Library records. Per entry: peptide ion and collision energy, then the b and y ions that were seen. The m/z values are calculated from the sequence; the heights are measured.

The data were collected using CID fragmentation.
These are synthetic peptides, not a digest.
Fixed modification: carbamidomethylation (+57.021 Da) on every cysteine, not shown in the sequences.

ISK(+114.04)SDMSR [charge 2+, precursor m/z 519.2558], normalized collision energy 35
175.119, 13 <y1>;
201.123, 6 <b2>;
262.151, 8 <y2>;
298.129, 2 <y5²⁺>;
393.191, 16 <y3>;
419.198, 95 <y6²⁺>;
432.200, 3 <b7²⁺>;
443.261, 31 <b3>;
462.714, 100 <y7²⁺>;
508.218, 34 <y4>;
530.293, 1 <b4>;
595.250, 69 <y5>;
645.320, 47 <b5>;
776.361, 13 <b6>;
837.388, 20 <y6>;
863.393, 5 <b7>;
924.420, 15 <y7>

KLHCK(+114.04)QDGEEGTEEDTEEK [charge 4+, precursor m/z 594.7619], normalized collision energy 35
276.155, 5 <y2>;
375.661, 2 <y6²⁺>;
379.245, 1 <b3>;
391.211, 2 <b5²⁺>;
405.198, 2 <y3>;
440.183, 2 <y7²⁺>;
447.207, 1 <b10³⁺>;
455.240, 2 <b6²⁺>;
466.214, 1 <b11³⁺>;
490.706, 3 <y8²⁺>;
499.897, 14 <b12³⁺>;
506.246, 7 <y4>;
512.753, 4 <b7²⁺>;
519.217, 1 <y9²⁺>;
541.264, 1 <b8²⁺>;
542.911, 23 <b13³⁺>;
583.738, 4 <y10²⁺>;
585.925, 100 <b14³⁺>;
605.785, 3 <b9²⁺>;
621.273, 14 <y5>;
624.267, 9 <b15³⁺>;
657.950, 4 <b16³⁺>;
670.307, 7 <b10²⁺>;
698.817, 6 <b11²⁺>;
700.964, 2 <b17³⁺>;
743.978, 6 <b18³⁺>;
749.341, 12 <b12²⁺>;
750.315, 24 <y6>;
813.862, 7 <b13²⁺>;
879.358, 6 <y7>

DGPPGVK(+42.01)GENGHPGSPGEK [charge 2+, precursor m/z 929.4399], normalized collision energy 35
430.230, 9 <y4>;
440.214, 2 <b9²⁺>;
517.262, 2 <y5>;
523.251, 4 <b6>;
574.283, 2 <y6>;
671.336, 38 <y7>;
693.357, 5 <b7>;
714.829, 2 <b15²⁺>;
717.852, 1 <y14²⁺>;
794.889, 1 <y16²⁺>;
808.395, 2 <y8>;
843.416, 38 <y17²⁺>;
856.387, 4 <b18²⁺>;
865.416, 8 <y9>;
871.926, 100 <y18²⁺>;
879.421, 3 <b9>;
979.459, 5 <y10>;
1108.502, 1 <y11>;
1165.523, 15 <y12>;
1187.544, 24 <b12>;
1335.629, 8 <y13>;
1341.618, 1 <b14>;
1428.650, 4 <b15>;
1491.719, 1 <y15>;
1588.771, 3 <y16>

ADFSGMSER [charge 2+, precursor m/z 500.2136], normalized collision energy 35
175.119, 3 <y1>;
187.071, 10 <b2>;
304.162, 6 <y2>;
334.140, 16 <b3>;
391.194, 35 <y3>;
407.182, 100 <y7²⁺>;
421.172, 28 <b4>;
464.695, 7 <y8²⁺>;
478.193, 13 <b5>;
522.234, 20 <y4>;
579.255, 86 <y5>;
609.234, 19 <b6>;
666.288, 70 <y6>;
696.266, 4 <b7>;
813.356, 46 <y7>;
825.308, 3 <b8>;
928.383, 2 <y8>